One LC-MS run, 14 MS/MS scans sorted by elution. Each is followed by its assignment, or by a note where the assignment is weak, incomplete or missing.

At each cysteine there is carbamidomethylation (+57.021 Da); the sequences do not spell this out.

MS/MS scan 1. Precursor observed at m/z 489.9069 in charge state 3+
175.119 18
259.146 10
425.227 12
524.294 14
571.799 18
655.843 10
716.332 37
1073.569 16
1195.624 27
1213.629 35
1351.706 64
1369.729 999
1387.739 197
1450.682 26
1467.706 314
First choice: RAS(ph)QVLSERGER - 90%
Formula: C55H99N22O23P
Precursor mass error: -0.2 ppm
Bond coverage: 3 of 11
Order not shown by the fragments: R1-S3, Q4-E8, R9-E11
Peak identities:
m/z 175.12: y1
m/z 259.15: y4^2
m/z 425.23: b4-98
m/z 524.29: b5-98
m/z 571.80: y10-98^2
m/z 716.33: y6-17
m/z 1073.57: y9
m/z 1195.62: b11-98
m/z 1213.63: y11-98
m/z 1467.71: precursor

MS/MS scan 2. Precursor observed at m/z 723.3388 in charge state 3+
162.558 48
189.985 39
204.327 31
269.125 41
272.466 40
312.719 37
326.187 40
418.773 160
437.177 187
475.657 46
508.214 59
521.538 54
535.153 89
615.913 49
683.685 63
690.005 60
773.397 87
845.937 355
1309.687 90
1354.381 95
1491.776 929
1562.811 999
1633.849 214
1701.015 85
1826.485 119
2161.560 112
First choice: YS(ph)FGALS(ph)QPGPHPAQPLLK - 40% or Y(ph)SFGALS(ph)QPGPHPAQPLLK - 15% or something unlisted - 45%
Too few site-determining ions to place the modification firmly.
Peak identities (top candidate):
m/z 437.18: b4-98
m/z 508.21: b5-98
m/z 535.15: b4
m/z 773.40: y14-17^2
m/z 845.94: y16^2
m/z 1562.81: y14
m/z 1633.85: y15

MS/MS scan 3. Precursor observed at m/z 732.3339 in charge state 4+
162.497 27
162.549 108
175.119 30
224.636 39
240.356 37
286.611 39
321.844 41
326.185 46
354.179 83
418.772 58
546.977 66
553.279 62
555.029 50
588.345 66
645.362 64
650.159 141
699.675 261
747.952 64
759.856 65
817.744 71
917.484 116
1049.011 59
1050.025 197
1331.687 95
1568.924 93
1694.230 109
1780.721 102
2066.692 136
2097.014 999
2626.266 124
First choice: YS(ph)QGGGSLPAGSTTHLDHYGNTGTGGVVR - 45% or YSQGGGS(ph)LPAGSTTHLDHYGNTGTGGVVR - 10% or something unlisted - 45%
Too few site-determining ions to place the modification firmly.
Peak identities (top candidate):
m/z 175.12: y1
m/z 588.35: y6
m/z 645.36: y7
m/z 699.68: y21^3
m/z 917.48: y10
m/z 1049.01: y21^2
m/z 2097.01: y21

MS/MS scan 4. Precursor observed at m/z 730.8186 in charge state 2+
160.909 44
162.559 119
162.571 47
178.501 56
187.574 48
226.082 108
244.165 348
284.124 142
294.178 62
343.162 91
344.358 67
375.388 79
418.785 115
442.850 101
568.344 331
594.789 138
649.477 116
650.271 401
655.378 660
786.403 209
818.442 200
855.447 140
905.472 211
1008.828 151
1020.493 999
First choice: S(ph)SSVDSYSPNLPK - 40% or SS(ph)SVDSYSPNLPK - 30% or SSS(ph)VDSYSPNLPK - 30%
Too few site-determining ions to place the modification firmly.
Peak identities (top candidate):
m/z 244.17: y2
m/z 343.16: b4-98
m/z 568.34: y5
m/z 655.38: y6
m/z 818.44: y7
m/z 905.47: y8
m/z 1020.49: y9

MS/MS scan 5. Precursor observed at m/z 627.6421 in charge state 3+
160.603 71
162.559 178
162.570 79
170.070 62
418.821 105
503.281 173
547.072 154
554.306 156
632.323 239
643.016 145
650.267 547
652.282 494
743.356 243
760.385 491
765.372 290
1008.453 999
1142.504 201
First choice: RSS(ph)AIGIENIQEVQEK - 45% or RS(ph)SAIGIENIQEVQEK - 40%
Too few site-determining ions to place the modification firmly.
Peak identities (top candidate):
m/z 503.28: y4
m/z 554.31: b6-98
m/z 632.32: y5
m/z 652.28: b6
m/z 743.36: y6-17
m/z 760.39: y6
m/z 765.37: b7
m/z 1008.45: b9

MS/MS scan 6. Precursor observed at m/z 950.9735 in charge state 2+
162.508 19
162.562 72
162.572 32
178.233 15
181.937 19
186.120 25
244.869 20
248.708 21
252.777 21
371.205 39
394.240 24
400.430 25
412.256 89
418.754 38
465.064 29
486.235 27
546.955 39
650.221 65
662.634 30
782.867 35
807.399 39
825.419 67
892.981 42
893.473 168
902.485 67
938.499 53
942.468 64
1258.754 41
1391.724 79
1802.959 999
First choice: KTLS(ph)PLQDLPEIDHSK - 75% or KT(ph)LSPLQDLPEIDHSK - 10%
Too few site-determining ions to place the modification firmly.
Peak identities (top candidate):
m/z 371.21: y3
m/z 412.26: b4-98
m/z 486.24: y4
m/z 807.40: y7-18
m/z 825.42: y7
m/z 938.50: y8
m/z 942.47: precursor-17^2
m/z 1391.72: y12

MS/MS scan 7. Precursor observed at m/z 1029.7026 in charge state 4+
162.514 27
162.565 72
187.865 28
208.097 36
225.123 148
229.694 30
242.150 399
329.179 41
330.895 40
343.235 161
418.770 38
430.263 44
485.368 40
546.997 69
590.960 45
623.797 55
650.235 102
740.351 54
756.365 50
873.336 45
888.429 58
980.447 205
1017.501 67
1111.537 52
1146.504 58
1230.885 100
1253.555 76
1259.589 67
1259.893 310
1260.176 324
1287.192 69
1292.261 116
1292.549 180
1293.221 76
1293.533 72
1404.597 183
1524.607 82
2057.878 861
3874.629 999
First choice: LQSGGGPVYISGQHFVS(ph)VKESDDEDEEEEENNTSPVK - 20% or LQSGGGPVYISGQHFVSVKES(ph)DDEDEEEEENNTSPVK - 15% or LQSGGGPVYIS(ph)GQHFVSVKESDDEDEEEEENNTSPVK - 15% or LQSGGGPVY(ph)ISGQHFVSVKESDDEDEEEEENNTSPVK - 5% or something unlisted - 45%
Too few site-determining ions to place the modification firmly.
Peak identities (top candidate):
m/z 225.12: b2-17
m/z 242.15: b2
m/z 329.18: b3
m/z 343.24: y3
m/z 430.26: y4
m/z 756.37: b15-17^2
m/z 873.34: y15-18^2
m/z 888.43: y8
m/z 1017.50: y9
m/z 1146.50: y10
m/z 1404.60: y12
m/z 3874.63: y35

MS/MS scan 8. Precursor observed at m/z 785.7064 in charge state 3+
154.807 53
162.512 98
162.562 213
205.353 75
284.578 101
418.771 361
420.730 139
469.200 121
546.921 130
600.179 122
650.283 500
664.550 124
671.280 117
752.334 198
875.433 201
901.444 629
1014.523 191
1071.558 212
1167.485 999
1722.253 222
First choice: HAHS(ph)LESLETVGLGGAEGAVGGAR - 20% or HAHSLES(ph)LETVGLGGAEGAVGGAR - 20% or HAHSLESLET(ph)VGLGGAEGAVGGAR - 20% or something unlisted - 40%
Too few site-determining ions to place the modification firmly.
Peak identities (top candidate):
m/z 469.20: b8-18^2
m/z 901.44: y11
m/z 1014.52: y12
m/z 1071.56: y13
m/z 1167.49: b10-18

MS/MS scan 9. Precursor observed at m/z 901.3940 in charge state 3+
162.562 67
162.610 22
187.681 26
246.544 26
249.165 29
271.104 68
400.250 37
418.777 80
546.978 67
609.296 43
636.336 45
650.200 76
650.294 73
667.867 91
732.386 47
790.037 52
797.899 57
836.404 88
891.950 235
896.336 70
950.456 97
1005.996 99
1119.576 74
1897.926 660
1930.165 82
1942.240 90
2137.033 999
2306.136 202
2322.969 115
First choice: S(ph)NSVGS(ph)LDSTMEGSIISSPRPHQR - 70% or SNS(ph)VGS(ph)LDSTMEGSIISSPRPHQR - 20%
Too few site-determining ions to place the modification firmly.
Peak identities (top candidate):
m/z 271.10: b3-98
m/z 667.87: y12^2
m/z 732.39: y13^2
m/z 797.90: y14^2
m/z 891.95: y16^2
m/z 1006.00: y18^2
m/z 1897.93: y17
m/z 2137.03: y20-98

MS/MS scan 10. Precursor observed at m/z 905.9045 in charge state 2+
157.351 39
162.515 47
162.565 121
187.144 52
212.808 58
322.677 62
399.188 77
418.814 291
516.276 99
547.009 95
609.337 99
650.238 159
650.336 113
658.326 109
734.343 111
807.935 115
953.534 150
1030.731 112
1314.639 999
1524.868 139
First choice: T(ph)LSDPPS(ph)PVLQGPQSK - 40% or TLS(ph)DPPS(ph)PVLQGPQSK - 20% or something unlisted - 40%
Too few site-determining ions to place the modification firmly.
Peak identities (top candidate):
m/z 399.19: b4-98
m/z 516.28: y5
m/z 953.53: y9
m/z 1314.64: y12

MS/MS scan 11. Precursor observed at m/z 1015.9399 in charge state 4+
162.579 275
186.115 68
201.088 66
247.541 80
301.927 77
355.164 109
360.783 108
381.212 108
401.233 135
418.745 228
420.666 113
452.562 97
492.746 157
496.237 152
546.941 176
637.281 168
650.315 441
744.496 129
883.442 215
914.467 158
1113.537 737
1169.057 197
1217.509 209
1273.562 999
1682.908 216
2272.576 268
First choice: LRMPQQETECPEQSLSVECGQES(ph)PEHSFALDFSK - 65% or LRMPQQETECPEQSLS(ph)VECGQESPEHSFALDFSK - 15% or LRMPQQETECPEQS(ph)LSVECGQESPEHSFALDFSK - 10% or something unlisted - 10%
Too few site-determining ions to place the modification firmly.
Peak identities (top candidate):
m/z 381.21: y3
m/z 401.23: b3
m/z 492.75: b8^2
m/z 496.24: y4
m/z 637.28: b10^2
m/z 883.44: b7
m/z 914.47: y8
m/z 1113.54: b9
m/z 1217.51: y21^2
m/z 1273.56: b10

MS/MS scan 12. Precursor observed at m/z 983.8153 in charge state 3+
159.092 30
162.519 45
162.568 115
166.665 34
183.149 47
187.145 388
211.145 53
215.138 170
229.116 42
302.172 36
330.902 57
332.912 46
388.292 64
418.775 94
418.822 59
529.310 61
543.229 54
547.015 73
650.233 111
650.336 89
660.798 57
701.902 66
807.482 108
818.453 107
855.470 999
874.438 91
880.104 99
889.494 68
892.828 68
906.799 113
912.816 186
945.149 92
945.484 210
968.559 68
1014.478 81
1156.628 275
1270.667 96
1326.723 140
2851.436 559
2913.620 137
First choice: TLSTS(ph)GES(ph)LYHVLGVDKLATVDDIKK - 15% or TLST(ph)S(ph)GESLYHVLGVDKLATVDDIKK - 10% or TLST(ph)SGES(ph)LYHVLGVDKLATVDDIKK - 10% or something unlisted - 65%
Too few site-determining ions to place the modification firmly.
Peak identities (top candidate):
m/z 187.15: a2
m/z 215.14: b2
m/z 302.17: b3
m/z 388.29: y3
m/z 807.48: y15^2
m/z 818.45: y7
m/z 889.49: y8

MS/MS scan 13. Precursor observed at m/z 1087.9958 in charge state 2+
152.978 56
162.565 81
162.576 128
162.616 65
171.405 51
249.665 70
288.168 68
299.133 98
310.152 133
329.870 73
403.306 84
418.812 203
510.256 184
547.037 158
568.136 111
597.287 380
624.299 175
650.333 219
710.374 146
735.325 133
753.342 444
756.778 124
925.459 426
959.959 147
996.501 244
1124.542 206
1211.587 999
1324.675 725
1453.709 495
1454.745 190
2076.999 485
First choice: SAAS(ph)PDLELSQASQLSSEFK - 95%
Formula: C89H144N23O38P
Precursor mass error: -0.4 ppm
Bond coverage: 9 of 19
Order not shown by the fragments: S1-L7, S13-Q14, S17-K20
Peak identities:
m/z 299.13: b4-98
m/z 510.26: y4
m/z 597.29: y5
m/z 624.30: b7-98
m/z 710.37: y6
m/z 753.34: b8-98
m/z 925.46: y8
m/z 959.96: y18-98^2
m/z 996.50: y9
m/z 1124.54: y10
m/z 1211.59: y11
m/z 1324.68: y12
m/z 1453.71: y13

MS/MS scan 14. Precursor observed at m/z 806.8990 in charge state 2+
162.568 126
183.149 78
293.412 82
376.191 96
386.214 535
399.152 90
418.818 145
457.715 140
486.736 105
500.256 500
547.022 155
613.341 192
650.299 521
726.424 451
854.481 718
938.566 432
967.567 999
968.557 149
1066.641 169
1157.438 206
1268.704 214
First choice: DNDDSVIQLLNPNR - 99%
Formula: C66H109N21O26
Precursor mass error: -1.1 ppm
Bond coverage: 8 of 13
Order not shown by the fragments: D1-D3, D4-S5, P12-R14
Peak identities:
m/z 386.21: y3
m/z 500.26: y4
m/z 613.34: y5
m/z 726.42: y6
m/z 854.48: y7
m/z 967.57: y8
m/z 1066.64: y9
m/z 1268.70: y11

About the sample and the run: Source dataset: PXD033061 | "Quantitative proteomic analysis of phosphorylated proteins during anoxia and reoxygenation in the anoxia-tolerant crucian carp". The origin of the sample is Carassius carassius. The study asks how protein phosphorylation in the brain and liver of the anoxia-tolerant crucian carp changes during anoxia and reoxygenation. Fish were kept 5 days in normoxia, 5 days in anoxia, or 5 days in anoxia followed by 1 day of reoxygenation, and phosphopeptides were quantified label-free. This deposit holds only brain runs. The sample: material: brain; extract: phosphopeptides (TiO2 enrichment). Proteins were digested with trypsin. Acquired on Q Exactive.